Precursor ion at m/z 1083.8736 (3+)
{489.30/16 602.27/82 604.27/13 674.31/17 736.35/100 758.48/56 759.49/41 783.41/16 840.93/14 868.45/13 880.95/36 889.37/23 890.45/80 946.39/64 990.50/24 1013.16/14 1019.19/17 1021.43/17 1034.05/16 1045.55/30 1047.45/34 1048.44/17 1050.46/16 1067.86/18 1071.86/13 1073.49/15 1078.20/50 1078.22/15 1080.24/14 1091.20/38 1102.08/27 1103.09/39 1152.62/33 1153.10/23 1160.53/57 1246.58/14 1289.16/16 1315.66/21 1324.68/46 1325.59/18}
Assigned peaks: 602.27 (y5), 889.37 (y8 +DTA), 946.39 (y9 +G), 1047.45 (y10 +T), 1160.53 (y11 +L), 736.35 (y14++ +PTL), 1246.58 (y23++), 1013.16 (y27+++), 489.30 (b4), 758.48 (b6 +LR), 1045.55 (b18++), 1102.08 (b19++ +L), 1152.62 (b20++ +T), 1289.16 (b23++ +GDT), 1324.68 (b24++ +A), 880.95 (b15-H2O++), 1315.66 (b24-H2O++), 1078.20 (p-NH3+++)
Best match: LVYLLRPPVESYC(cam)STPTLLTGDTAPEDNK
Posterior probability: 0.90
PTMs: carbamidomethylation on C13 | Chemical formula: C144H229N35O48S | Precursor error: -8.8 ppm | Bond coverage: 10 of 28 | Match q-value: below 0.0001 | Neutral mass: 3248.599 Da

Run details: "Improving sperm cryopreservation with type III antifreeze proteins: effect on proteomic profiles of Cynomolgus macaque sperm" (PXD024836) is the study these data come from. Experimental condition: organism: Macaca fascicularis; material: sperm. Digested with trypsin. The instrument in this experiment was timsTOF Pro.